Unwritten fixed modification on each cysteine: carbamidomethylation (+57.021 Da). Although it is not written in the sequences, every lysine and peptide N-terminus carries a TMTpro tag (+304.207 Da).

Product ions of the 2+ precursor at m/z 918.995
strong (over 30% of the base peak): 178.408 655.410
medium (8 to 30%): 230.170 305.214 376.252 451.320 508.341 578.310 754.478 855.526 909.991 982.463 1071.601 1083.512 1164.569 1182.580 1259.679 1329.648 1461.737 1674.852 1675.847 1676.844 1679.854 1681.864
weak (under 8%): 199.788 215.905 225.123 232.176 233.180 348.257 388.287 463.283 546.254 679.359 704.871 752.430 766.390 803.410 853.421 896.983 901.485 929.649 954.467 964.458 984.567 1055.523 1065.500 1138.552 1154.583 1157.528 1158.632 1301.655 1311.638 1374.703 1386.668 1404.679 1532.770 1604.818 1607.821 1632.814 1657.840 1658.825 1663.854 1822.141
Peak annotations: 451.32 y1 +K; 508.34 y2 +G; 655.41 y3 +F; 754.48 y4 +V; 855.53 y5 +T; 984.57 y6 +E; 1071.60 y7 +S; 1158.63 y8 +S; 1259.68 y9 +T; 1374.70 y10 +D; 1461.74 y11 +S; 376.25 b1 +A; 463.28 b2 +S; 578.31 b3 +D; 679.36 b4 +T; 766.39 b5 +S; 853.42 b6 +S; 982.46 b7 +E; 1083.51 b8 +T; 1182.58 b9 +V; 1329.65 b10 +F; 1386.67 b11 +G; 964.46 b7-H2O; 1065.50 b8-H2O; 1164.57 b9-H2O; 1311.64 b10-H2O; 348.26 a1; 954.47 a7; 1055.52 a8; 1154.58 a9; 1301.66 a10; 909.99 precursor-H2O++; 305.21 intact tag
Top candidate: ASDTSSETVFGK
Certainty: 0.99
Could also be: none in contention
PTMs: only the fixed ones | Backbone bonds with an ion: 11 of 11 | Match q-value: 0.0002 | Source protein: Leucine zipper protein 1 (LUZP1, Q86V48) | Organism: Homo sapiens | Neutral mass: 1835.975 Da | Order taken from the database: none

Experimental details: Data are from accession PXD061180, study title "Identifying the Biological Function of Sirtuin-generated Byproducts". Sampled organism(s): Homo sapiens. Conditions of this sample: strain: HCT116; material: cell lysate; extract: soluble fraction after 48-58 °C heat gradient; multiplexed treatments: water control, O-acetyl-ADP-ribose, ADP-ribose, nicotinamide, NAD, AMP (1 mM each). The protease here was trypsin. Fragmentation was carried out by HCD, with Orbitrap Fusion Lumos as the instrument.